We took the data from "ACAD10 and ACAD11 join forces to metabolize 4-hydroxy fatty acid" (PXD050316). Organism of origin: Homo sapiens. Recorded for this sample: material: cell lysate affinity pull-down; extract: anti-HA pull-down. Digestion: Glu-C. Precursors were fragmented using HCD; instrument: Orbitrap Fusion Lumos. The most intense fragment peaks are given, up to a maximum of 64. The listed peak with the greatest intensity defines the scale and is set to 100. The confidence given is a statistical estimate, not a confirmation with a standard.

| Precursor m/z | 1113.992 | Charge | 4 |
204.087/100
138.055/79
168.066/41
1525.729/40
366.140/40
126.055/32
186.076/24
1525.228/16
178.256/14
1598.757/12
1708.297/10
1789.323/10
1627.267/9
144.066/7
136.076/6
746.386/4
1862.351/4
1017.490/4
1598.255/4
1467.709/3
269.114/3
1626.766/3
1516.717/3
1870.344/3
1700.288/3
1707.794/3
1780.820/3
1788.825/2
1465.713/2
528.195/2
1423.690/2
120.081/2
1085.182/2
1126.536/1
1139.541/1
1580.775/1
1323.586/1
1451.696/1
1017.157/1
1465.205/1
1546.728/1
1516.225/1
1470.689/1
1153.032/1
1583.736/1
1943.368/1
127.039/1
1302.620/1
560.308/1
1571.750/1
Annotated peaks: 560.308 y5+; 746.386 y6+; 1126.536 y9+; 1467.709 y12+; 1580.775 y13+; 1525.729 b13+; 1423.690 y24-NH3++; 138.055 HexNAc fragment; 144.066 HexNAc fragment; 168.066 HexNAc-2H2O; 186.076 HexNAc-H2O; 204.087 HexNAc; 366.140 HexHexNAc; 528.195 Hex2HexNAc; 1598.255 Y1++; 1780.820 Y3++; 120.081 immonium F; 1598.757 Y1++ isotope
Interpretation: EQFN[+1460.5288]STFRSVSELPIMHQDWLNGKE
Certainty: highly likely
Runners-up: none
Molecular formula: C188H290N40O82S; Observed mass: 4451.939 Da; Order taken from the database: E1-E12, P14-M16, H17-D19, L21-E25